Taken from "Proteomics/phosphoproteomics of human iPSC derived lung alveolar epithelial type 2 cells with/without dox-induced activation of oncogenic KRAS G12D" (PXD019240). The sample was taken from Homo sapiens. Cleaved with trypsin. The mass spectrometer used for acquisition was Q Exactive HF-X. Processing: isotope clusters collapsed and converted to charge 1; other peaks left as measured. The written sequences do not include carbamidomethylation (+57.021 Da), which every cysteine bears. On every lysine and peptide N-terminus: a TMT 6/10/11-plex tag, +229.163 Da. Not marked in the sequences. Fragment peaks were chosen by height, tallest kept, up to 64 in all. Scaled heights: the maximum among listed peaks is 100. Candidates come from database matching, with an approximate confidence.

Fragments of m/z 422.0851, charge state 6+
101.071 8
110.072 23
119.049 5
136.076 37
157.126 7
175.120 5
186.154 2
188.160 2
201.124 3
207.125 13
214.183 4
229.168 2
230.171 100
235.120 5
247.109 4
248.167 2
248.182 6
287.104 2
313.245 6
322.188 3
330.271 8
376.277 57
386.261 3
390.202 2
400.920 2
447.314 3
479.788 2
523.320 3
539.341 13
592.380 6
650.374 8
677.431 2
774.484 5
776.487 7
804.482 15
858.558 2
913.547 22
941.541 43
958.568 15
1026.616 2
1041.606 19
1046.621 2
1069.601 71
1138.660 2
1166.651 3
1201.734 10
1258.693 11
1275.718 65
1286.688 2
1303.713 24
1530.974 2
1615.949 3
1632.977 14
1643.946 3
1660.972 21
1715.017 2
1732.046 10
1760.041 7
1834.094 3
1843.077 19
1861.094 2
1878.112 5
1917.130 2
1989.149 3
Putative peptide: CGKHQPHKVTQYK
How sure: confident
Modifications: only the fixed ones; Monoisotopic mass: 2526.4665 Da; Precursor error: +0.2 ppm; Bond coverage: 11 of 12; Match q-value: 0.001; Neutral mass: 2526.467 Da; Residues whose order the peaks leave open: G2-K3
Identified fragments: imm Q (101.071), imm H (110.072), imm Y (136.076), VT internal (201.124), PH-CO internal (207.125), tag ion (230.171), PH internal (235.120), y(1) (376.277), b(1) (390.202), y(2) (539.341), PHK internal (592.380), y(3)-NH3 (650.374), a(3) (776.487), b(3) (804.482), a(4) (913.547), b(4) (941.541), a(5) (1041.606), b(5) (1069.601), a(6) (1138.660), b(6) (1166.651), a(7) (1275.718), b(7)-NH3 (1286.688), b(7) (1303.713), a(8) (1632.977), b(8)-NH3 (1643.946), b(8) (1660.972), a(9) (1732.046), b(9) (1760.041), b(10)-H2O (1843.077), b(10) (1861.094), b(11) (1989.149)